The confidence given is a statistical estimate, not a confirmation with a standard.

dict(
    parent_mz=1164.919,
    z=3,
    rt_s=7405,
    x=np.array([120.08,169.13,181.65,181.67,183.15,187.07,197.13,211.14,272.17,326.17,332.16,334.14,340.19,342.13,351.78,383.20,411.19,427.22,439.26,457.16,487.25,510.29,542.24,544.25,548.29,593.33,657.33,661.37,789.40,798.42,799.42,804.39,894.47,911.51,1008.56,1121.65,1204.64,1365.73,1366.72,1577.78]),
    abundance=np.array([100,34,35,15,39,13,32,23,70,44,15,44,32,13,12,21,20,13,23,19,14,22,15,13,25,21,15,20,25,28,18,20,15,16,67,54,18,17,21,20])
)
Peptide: ADFAPVELAM[Oxidation]FPLESAPLPDEDLPLHIFEPR (90%)
PTMs: oxidation on M10 | Calculated monoisotopic mass: 3491.7323 Da | Share of listed intensity explained: 79% | Backbone bonds with an ion: 12 of 30 | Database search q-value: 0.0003 | Source protein: Lon N-terminal domain-containing protein (Rv0434, P96280) | Taxon: Mycobacterium tuberculosis | Precursor neutral mass: 3491.735 Da | Order taken from the database: A1-D2, A4-A16, P17-L18, P19-D20, E21-D22, F28-E29, P30-R31
Ion assignments: 120.08 (immonium F); 169.13 (PV-CO internal); 183.15 (PL-CO internal); 187.07 (b2); 197.13 (PV internal); 211.14 (PL internal); 272.17 (y2); 326.17 (PVE internal); 332.16 (LAM[Oxidation] internal); 334.14 (b3); 340.19 (PLE internal); 342.13 (PDE internal); 427.22 (PLES internal); 439.26 (PVEL internal); 457.16 (PDED internal); 487.25 (FPLE internal); 510.29 (PVELA internal); 548.29 (y4); 657.33 (PVELAM[Oxidation] internal); 661.37 (y5); 789.40 (y13++); 798.42 (y6); 894.47 (y15++); 911.51 (y7); 1008.56 (y8); 1121.65 (y9); 1365.73 (y11); 1577.78 (y13)

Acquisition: Species: Mycobacterium tuberculosis H37Rv. Digestion protease: trypsin. Mass spectrometer used: Orbitrap Eclipse.